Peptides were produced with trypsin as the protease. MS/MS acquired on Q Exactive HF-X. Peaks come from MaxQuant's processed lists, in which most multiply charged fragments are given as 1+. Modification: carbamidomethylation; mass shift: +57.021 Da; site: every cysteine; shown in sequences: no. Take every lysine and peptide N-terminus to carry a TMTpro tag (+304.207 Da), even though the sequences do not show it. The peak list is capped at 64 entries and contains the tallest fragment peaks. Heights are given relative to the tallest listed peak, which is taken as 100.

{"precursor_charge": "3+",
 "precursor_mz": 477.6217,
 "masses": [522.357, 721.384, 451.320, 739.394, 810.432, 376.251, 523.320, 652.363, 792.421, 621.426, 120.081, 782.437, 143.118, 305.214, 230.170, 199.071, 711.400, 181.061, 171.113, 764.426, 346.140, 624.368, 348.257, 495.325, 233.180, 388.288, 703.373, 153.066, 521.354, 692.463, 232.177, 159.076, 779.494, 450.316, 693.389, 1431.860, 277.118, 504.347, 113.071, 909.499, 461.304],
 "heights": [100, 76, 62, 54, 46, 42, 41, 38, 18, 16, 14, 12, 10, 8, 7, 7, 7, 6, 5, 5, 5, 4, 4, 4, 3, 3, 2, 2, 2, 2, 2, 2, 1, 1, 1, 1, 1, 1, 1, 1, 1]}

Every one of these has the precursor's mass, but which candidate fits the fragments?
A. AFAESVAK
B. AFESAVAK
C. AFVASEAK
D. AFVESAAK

B
Tally of matched b and y ions: 7 for A, 11 for B, 5 for C and 5 for D.

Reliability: confident
Ion assignments: y2 522.357 | b4-H2O 721.384 | y1 451.320 | b4 739.394 | b5 810.432 | b1 376.251 | b2 523.320 | b3 652.363 | b5-H2O 792.421 | y3 621.426 | immonium F 120.081 | a5 782.437 | AV-CO internal 143.118 | cleaved tag 305.214 | a4 711.400 | AV internal 171.113 | a3 624.368 | a1 348.257 | a2 495.325 | y4 692.463 | SA internal 159.076 | y5 779.494 | FE internal 277.118 | y2-H2O 504.347 | b6 909.499